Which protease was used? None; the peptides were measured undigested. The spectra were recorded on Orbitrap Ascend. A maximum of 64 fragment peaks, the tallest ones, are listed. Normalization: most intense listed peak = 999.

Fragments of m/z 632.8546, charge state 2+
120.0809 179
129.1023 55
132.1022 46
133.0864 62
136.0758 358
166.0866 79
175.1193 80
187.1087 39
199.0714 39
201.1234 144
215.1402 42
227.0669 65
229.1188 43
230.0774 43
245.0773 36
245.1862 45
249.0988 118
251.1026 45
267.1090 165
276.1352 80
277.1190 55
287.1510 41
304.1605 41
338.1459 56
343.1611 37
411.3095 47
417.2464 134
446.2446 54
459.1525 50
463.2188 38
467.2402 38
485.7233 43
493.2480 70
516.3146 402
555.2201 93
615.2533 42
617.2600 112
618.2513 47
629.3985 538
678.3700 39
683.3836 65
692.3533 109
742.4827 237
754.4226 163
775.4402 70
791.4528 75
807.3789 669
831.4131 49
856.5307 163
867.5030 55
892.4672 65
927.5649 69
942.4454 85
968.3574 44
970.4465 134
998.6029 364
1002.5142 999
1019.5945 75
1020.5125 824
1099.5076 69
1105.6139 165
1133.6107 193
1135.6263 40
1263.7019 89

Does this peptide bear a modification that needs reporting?
No modifications to list.

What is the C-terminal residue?
L/I = leucine or isoleucine.

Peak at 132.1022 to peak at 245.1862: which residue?
A difference of 113.0840 is observed; it matches leucine or isoleucine (L/I), residue mass 113.0841.

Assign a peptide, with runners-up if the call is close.
1. EHAARIINDLL: 99%

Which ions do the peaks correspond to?
mz,ion
132.10,y(1)
245.19,y(2)
249.10,b(2)-H2O
267.11,b(2)
338.15,b(3)
343.16,internal-IND
678.37,b(6)
791.45,b(7)
856.53,y(7)
927.56,y(8)
998.60,y(9)
1002.51,b(9)-H2O
1105.61,a(10)
1133.61,b(10)
Probably mixed in: FRYPQDYQF/2 at m/z 632.29, with y(1) 166.09, b(3) 467.24, b(5) 692.35, b(6) 807.38, b(7) 970.45